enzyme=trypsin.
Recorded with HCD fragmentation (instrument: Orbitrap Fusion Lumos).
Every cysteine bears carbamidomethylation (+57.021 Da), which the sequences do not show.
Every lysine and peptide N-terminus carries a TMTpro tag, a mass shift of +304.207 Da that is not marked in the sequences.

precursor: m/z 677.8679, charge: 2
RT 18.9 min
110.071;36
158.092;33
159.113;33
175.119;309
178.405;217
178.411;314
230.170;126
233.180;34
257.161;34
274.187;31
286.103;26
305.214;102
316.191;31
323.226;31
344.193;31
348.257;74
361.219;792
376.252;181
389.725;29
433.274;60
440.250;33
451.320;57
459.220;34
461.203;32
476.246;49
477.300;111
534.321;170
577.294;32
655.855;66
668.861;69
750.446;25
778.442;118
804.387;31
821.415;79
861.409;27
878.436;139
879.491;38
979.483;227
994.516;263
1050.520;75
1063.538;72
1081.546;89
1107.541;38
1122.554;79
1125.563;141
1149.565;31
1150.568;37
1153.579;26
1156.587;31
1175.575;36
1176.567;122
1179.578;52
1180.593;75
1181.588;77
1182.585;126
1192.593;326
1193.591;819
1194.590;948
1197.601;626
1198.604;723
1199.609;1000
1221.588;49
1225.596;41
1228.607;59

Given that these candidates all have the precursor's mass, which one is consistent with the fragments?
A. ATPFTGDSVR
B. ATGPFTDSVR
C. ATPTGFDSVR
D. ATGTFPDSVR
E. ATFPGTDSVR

Choice B (ATGPFTDSVR). Matches among the b and y ions: 11 for A, 15 for B, 11 for C, 13 for D and 13 for E.

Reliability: very strong, 99%
Fragment annotation: 158.092 y1-17, 175.119 y1, 257.161 y2-17, 274.187 y2, 305.214 whole tag, 344.193 y3-17, 348.257 a1, 361.219 y3, 376.252 b1, 459.220 y4-17, 461.203 internal-PFTD, 476.246 y4, 477.300 b2, 534.321 b3, 577.294 y5, 668.861 prec-18(2+), 750.446 a5, 778.442 b5, 804.387 y7-17, 821.415 y7, 861.409 y8-17, 878.436 y8, 879.491 b6, 979.483 y9, 994.516 b7, 1063.538 b8-18, 1081.546 b8